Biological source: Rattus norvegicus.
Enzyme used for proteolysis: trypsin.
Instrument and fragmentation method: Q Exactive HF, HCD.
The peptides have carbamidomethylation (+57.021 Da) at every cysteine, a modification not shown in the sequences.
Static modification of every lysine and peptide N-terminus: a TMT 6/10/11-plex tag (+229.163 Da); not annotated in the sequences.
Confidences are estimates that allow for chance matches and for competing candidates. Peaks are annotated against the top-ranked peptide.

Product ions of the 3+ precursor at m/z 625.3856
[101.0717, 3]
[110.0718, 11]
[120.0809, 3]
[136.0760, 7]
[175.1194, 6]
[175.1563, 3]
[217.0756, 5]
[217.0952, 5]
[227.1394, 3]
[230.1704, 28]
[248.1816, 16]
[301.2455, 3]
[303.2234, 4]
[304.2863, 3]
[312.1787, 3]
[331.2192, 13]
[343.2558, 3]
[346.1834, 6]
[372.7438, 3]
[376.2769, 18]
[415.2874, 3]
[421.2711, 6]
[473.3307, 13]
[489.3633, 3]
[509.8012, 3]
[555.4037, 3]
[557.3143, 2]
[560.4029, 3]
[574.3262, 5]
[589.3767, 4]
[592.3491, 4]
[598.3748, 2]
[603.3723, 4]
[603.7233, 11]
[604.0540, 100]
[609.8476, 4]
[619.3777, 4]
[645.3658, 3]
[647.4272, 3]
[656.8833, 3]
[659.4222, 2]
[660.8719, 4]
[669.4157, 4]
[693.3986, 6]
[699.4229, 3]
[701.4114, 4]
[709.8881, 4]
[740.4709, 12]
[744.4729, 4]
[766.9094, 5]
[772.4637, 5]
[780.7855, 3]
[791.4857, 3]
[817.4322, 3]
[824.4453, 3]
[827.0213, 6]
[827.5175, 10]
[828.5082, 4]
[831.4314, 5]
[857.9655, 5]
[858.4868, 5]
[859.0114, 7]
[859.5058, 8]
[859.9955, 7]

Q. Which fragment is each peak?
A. {"376.2769": "y1", "473.3307": "y2", "659.4222": "y7^2+", "772.4637": "y9^2+", "331.2192": "b1", "557.3143": "b3", "817.4322": "b5", "701.4114": "b8^2+", "740.4709": "y9-64^2+", "303.2234": "a1", "604.0540": "p-64^3+", "619.3777": "p-18^3+", "101.0717": "imm. Q", "230.1704": "tag ion"}

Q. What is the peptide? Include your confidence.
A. TPEM(+15.99)IVQKPK
Est. probability: 0.95
Lower-ranked matches: none in contention

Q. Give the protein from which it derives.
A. AHNAK nucleoprotein (Ahnak, A0ABK0LFP9), residues 527 to 536 (shared; other genes: 1).

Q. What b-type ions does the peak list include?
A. b1, b3, b5 and b8.

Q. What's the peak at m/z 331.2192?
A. For m/z 331.2192, the assignment is b1: the first residue (T), charge 1+.

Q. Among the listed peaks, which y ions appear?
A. y1, y2, y7 and y9.